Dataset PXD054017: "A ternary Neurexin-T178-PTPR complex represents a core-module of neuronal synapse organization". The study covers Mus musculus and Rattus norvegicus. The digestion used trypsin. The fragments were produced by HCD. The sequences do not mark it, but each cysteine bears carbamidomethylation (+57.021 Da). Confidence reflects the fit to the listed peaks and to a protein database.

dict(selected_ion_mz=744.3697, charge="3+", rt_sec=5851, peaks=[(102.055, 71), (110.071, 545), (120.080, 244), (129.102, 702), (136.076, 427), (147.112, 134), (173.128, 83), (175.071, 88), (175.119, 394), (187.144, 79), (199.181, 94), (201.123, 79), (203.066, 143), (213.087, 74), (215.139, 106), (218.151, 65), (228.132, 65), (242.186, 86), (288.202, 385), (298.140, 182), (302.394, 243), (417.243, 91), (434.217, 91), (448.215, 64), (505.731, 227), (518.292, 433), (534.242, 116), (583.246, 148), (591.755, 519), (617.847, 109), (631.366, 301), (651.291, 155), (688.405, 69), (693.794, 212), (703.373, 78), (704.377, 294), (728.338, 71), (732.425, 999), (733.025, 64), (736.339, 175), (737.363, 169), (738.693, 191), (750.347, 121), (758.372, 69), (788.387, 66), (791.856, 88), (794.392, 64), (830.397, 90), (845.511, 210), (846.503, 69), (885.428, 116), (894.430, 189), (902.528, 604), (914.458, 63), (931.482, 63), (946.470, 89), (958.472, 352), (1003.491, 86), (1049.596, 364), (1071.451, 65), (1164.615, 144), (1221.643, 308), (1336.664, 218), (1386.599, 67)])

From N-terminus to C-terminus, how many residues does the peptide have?
Residues: 20.

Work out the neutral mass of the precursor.
By the relation M = (m/z − 1.00728) × 3, M is 2230.087 Da.

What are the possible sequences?
N[Deamidated]SLKEANHDGDFGITLTELR
Confidence: 0.90

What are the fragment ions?
102.055: imm E
110.071: imm H
120.080: imm F
173.128: internal-SL-CO
175.071: a2
175.119: y1
187.144: internal-IT-CO
201.123: internal-SL
203.066: b2
215.139: internal-IT
242.186: internal-LK
288.202: y2
298.140: b3-H2O
417.243: y3
448.215: b8^2
505.731: b9^2
518.292: y4
534.242: b10^2
583.246: b11-NH3^2
591.755: b11^2
631.366: y5
693.794: b13^2
732.425: y6
737.363: y13^2
738.693: precursor-NH3^3
750.347: b14^2
758.372: b7
791.856: b15-H2O^2
794.392: y14^2
845.511: y7
846.503: y7 M+1
885.428: y16-H2O^2
894.430: y16^2
902.528: y8
958.472: y17^2
1049.596: y9
1164.615: y10
1221.643: y11
1336.664: y12
1386.599: b13